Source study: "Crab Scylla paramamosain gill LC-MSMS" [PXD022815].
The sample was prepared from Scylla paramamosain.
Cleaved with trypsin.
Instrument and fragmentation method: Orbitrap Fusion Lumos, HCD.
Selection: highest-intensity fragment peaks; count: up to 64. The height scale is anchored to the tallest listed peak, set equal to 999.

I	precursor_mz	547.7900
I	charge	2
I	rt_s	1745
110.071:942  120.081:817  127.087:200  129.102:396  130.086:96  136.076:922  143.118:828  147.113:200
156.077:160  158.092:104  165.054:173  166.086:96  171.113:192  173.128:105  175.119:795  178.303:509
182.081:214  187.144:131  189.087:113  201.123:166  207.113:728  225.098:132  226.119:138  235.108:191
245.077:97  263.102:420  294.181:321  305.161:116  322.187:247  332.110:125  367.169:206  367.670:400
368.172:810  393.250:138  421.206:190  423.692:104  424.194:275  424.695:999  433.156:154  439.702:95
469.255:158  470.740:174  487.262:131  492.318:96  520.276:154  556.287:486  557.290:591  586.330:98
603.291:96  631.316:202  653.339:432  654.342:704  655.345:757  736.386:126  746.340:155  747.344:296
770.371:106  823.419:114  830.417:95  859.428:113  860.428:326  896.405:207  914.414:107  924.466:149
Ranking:
1) GITSEDVVFK [0.95]
PTMs: none; Molecular formula: C49H79N11O17; Theoretical neutral mass: 1093.5655 Da; Precursor error: -0.1 ppm; Cleavages seen: 7 of 9; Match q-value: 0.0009; Protein: Protein disulfide-isomerase (O3P69_013689, A0AAW0SPC2); Taxon: Scylla paramamosain; Precursor neutral mass: 1093.565 Da; Termini: one end was not made by the enzyme; Order not shown by the fragments: G1-I2, E5-D6
Assignments: 147.113 y1 +K, 294.181 y2 +F, 393.250 y3 +V, 492.318 y4 +V, 736.386 y6 +ED, 823.419 y7 +S, 924.466 y8 +T, 171.113 b2 +GI, 129.102 y1-H2O, 130.086 y1-NH3, 143.118 a2, 120.081 imm(F)